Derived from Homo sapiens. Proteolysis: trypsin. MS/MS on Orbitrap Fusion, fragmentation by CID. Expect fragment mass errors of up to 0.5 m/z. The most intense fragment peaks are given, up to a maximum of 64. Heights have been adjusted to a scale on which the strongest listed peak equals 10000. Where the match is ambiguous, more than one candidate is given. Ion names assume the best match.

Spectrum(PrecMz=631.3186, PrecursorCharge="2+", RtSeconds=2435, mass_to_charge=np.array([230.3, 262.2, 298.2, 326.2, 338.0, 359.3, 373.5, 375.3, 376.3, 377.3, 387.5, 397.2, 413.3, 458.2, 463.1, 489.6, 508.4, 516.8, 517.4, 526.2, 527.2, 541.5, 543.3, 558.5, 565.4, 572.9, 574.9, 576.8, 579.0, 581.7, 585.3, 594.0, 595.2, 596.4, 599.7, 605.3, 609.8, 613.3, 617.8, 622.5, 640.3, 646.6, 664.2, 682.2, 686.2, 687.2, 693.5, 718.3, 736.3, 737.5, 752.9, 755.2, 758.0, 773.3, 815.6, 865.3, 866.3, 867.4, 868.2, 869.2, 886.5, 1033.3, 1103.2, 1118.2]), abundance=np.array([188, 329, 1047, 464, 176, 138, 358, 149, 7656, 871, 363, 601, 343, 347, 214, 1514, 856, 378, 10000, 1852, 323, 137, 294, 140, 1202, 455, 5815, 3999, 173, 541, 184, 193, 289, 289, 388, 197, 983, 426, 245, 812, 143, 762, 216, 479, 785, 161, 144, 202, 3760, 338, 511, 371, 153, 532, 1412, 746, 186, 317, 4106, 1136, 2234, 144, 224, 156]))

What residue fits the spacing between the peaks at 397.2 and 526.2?
The observed gap, 129.0, agrees with the residue mass of glutamate (E), 129.0.

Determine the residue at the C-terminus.
Lysine, written K.

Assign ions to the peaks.
376.3 = y1+, 489.6 = y2+, 576.8 = y3+, 736.3 = y4+, 517.4 = y7++, 574.9 = y8++, 326.2 = b3+, 397.2 = b4+, 526.2 = b5+, 686.2 = b6+, 773.3 = b7+, 886.5 = b8+, 718.3 = y4-H2O+, 755.2 = b7-H2O+, 298.2 = a3+, 508.4 = y7-H2O++ or b5-H2O+, 622.5 = parent-H2O++, 377.3 = y1+ 13C, 527.2 = b5+ 13C, 687.2 = b6+ 13C, 737.5 = y4+ 13C

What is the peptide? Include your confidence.
#1 (+42.01)-ADPAEC(+57.02)SIK(+229.16) (99%)

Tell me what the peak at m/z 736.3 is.
At m/z 736.3: y4+, corresponding to the last 4 residues (CSIK), charge 1+.